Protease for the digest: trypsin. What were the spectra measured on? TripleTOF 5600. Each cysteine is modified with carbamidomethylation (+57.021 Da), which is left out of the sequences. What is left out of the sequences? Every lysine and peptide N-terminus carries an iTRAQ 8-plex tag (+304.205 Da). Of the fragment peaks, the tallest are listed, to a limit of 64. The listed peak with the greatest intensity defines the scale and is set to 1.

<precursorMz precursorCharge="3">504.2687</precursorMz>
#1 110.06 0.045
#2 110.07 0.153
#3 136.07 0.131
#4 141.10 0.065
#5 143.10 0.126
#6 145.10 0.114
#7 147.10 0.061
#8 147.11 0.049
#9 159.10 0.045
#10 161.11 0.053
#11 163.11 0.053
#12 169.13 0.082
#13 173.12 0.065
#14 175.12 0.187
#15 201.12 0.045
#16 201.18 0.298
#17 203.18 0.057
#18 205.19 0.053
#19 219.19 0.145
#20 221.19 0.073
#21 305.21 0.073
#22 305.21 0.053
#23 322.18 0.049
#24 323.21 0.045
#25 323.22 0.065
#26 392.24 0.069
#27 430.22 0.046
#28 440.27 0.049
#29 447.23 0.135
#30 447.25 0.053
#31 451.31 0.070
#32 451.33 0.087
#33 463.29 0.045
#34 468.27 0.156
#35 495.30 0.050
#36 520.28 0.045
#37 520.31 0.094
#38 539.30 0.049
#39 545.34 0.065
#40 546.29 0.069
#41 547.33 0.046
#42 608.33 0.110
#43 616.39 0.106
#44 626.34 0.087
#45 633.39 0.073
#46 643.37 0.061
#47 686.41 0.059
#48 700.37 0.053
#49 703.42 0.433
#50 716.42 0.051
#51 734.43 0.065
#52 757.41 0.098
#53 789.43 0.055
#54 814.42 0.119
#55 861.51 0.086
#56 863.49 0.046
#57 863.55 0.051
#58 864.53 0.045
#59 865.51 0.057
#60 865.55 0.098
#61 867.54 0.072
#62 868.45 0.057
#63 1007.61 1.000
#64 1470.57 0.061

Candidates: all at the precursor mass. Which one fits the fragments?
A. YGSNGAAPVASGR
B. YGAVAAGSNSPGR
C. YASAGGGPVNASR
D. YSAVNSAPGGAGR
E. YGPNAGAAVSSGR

C = YASAGGGPVNASR. Count the b and y ions that match: 2 for A, 2 for B, 10 for C, 3 for D and 2 for E.

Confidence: very high
Peak assignments: 136.07 = Y immonium, 175.12 = y1, 305.21 = cleaved tag, 322.18 = y6^2+, 440.27 = a1, 447.23 = y4, 468.27 = b1, 546.29 = y5, 608.33 = b3-H2O, 626.34 = b3, 700.37 = y7, 757.41 = y8, 814.42 = y9, 868.45 = b7